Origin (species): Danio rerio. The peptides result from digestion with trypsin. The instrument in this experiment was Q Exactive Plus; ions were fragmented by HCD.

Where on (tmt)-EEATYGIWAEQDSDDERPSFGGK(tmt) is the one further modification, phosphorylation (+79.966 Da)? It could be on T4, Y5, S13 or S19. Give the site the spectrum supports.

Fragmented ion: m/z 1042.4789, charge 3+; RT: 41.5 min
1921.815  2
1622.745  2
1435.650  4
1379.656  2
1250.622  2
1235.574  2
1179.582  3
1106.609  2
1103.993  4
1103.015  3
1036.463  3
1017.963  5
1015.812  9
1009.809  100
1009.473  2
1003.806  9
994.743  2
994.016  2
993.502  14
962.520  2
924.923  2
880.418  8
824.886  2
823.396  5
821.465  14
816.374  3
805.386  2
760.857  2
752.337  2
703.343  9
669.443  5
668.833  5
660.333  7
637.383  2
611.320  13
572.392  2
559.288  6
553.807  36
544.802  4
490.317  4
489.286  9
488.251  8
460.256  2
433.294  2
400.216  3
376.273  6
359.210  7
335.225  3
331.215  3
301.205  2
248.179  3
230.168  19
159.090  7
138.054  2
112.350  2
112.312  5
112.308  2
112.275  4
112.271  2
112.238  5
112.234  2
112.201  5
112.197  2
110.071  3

Modified at S13: (tmt)-EEATYGIWAEQDS(ph)DDERPSFGGK(tmt). It is S13, and not S19, that fits y8^2+ at 553.807, y9^2+ at 611.320 and y6 at 821.465. b5 at 823.396, b6 at 880.418 and b7 at 993.502: consistent with S13, not with Y5. Agreement with b5 at 823.396, b6 at 880.418 and b7 at 993.502 is found for S13 but not for T4.

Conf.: secure
Peak labels: W immonium (159.090) | intact tag (230.168) | a1 (331.215) | b1 (359.210) | y1 (376.273) | y2 (433.294) | a2 (460.256) | b2 (488.251) | y7^2+ (489.286) | y3 (490.317) | y8-H2O^2+ (544.802) | y8^2+ (553.807) | b3 (559.288) | y9^2+ (611.320) | y4 (637.383) | b4 (660.333) | y10^2+ (668.833) | y11-H3PO4^2+ (703.343) | y11^2+ (752.337) | y12-H3PO4^2+ (760.857) | b5-H2O (805.386) | y6 (821.465) | b5 (823.396) | y13-H3PO4^2+ (824.886) | b6 (880.418) | y15-H3PO4^2+ (924.923) | b7 (993.502) | precursor-H3PO4^3+ (1009.809) | y16-H3PO4^2+ (1017.963) | precursor-H2O^3+ (1036.463) | y18-H3PO4^2+ (1103.015) | y8 (1106.609) | b8 (1179.582) | b9 (1250.622) | b10 (1379.656) | b12 (1622.745) | b15-H3PO4 (1921.815)